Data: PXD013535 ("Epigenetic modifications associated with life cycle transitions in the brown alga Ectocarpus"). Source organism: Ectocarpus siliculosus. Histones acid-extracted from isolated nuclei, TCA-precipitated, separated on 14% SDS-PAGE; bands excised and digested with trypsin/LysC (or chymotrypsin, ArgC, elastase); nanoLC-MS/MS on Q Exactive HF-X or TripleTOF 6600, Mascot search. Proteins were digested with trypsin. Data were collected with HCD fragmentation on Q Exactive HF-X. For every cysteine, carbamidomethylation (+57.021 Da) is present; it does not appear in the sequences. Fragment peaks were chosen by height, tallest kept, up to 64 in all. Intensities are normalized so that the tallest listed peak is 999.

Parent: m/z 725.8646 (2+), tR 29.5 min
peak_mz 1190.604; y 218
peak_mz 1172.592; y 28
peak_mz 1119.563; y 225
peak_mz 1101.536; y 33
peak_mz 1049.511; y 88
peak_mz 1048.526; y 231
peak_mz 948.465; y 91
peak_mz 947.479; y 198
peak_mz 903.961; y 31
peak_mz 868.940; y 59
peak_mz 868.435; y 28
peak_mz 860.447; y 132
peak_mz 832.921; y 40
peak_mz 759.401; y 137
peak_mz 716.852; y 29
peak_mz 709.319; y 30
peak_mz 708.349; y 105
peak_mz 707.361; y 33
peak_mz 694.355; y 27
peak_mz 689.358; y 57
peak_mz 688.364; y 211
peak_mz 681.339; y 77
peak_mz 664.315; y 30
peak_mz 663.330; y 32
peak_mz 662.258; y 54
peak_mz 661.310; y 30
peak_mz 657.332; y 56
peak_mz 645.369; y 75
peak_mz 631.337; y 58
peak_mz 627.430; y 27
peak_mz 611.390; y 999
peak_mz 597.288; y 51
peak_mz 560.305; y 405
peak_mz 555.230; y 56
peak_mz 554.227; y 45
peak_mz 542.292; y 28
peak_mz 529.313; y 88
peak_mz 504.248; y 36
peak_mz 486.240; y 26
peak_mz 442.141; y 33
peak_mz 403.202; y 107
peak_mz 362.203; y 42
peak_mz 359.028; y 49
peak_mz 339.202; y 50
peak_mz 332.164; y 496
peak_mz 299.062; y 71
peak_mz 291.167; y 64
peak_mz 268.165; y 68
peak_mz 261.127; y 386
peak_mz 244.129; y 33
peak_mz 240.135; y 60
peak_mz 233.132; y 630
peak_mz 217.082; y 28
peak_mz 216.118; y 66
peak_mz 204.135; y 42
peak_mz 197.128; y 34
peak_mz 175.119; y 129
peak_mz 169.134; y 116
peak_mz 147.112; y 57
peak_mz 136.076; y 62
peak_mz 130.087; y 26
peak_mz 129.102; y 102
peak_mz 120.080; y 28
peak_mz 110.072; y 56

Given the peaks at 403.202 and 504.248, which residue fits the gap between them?
Delta = 101.046; match: threonine (T) (residue mass 101.048).

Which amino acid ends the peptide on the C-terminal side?
It is lysine (K).

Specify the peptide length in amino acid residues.
Residues: 16.

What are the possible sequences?
* M[Oxidation]IAATSTAGAPTASGK - very high

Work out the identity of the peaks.
129.102 → y_1-H2O+
130.087 → y_1-NH3+
147.112 → y_1+
197.128 → b_2-CH4SO+
204.135 → y_2+
233.132 → a_2+
244.129 → internal-AAT
261.127 → b_2+
268.165 → b_3-CH4SO+
291.167 → y_3+
332.164 → b_3+
339.202 → b_4-CH4SO+
362.203 → y_4+
403.202 → b_4+
486.240 → b_5-H2O+
504.248 → b_5+
542.292 → y_6-H2O+
560.305 → y_6+
631.337 → y_7+
688.364 → y_8+
716.852 → precursor-H2O++
759.401 → y_9+
860.447 → y_10+
947.479 → y_11+
1048.526 → y_12+
1119.563 → y_13+
1172.592 → y_14-H2O+
1190.604 → y_14+

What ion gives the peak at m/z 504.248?
m/z 504.248 is assigned as b_5+, that is, the first 5 residues (MIAAT), charge 1+.

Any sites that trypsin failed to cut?
There are none.

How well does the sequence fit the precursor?
Error +0.9 ppm vs. calculated m/z 725.8639.